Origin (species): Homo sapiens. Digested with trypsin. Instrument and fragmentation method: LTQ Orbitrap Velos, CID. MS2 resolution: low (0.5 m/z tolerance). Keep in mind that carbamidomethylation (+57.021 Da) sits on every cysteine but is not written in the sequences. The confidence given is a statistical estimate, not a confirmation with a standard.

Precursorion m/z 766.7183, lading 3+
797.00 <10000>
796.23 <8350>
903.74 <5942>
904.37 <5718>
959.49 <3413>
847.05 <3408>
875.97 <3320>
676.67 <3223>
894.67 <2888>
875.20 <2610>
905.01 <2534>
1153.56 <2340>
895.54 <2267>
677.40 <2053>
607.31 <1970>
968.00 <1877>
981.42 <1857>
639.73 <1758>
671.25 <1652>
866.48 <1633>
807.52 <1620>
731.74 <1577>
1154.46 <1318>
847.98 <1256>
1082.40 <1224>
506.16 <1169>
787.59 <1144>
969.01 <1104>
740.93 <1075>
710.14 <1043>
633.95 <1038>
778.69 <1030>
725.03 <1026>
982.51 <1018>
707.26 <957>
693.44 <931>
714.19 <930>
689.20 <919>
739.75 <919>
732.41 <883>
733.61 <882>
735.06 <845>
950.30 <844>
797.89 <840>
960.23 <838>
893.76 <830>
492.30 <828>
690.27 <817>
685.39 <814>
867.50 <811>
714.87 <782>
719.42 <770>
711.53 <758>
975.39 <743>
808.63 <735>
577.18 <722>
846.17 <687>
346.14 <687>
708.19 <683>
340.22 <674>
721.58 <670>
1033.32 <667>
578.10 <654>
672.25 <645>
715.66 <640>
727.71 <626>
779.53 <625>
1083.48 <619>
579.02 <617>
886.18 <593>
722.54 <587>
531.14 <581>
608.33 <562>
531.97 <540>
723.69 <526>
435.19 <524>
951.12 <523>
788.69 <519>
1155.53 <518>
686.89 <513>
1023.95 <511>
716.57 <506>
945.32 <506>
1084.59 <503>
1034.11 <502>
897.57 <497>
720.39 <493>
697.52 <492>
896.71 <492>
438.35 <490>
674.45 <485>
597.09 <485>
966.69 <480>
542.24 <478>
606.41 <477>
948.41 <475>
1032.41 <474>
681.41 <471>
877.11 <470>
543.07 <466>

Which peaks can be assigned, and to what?
435.19 y3 +HLR[Label:13C(6)15N(4)], 506.16 y4 +A, 607.31 y5 +T, 807.52 y7 +SL, 981.42 y9 +SS, 1082.40 y10 +T, 1153.56 y11 +A, 796.23 y15 2+, 847.05 y16 2+ +T, 903.74 y18 2+ +GG, 968.00 y19 2+ +Q, 492.30 b4, 707.26 b7 +GGT, 689.20 b7-H2O, 608.33 y5 13C, 808.63 y7 13C, 982.51 y9 13C, 1083.48 y10 13C, 1154.46 y11 13C

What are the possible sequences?
FSEQGGTPQNVATSSSLTAHLR[Label:13C(6)15N(4)]
Estimated probability: 99%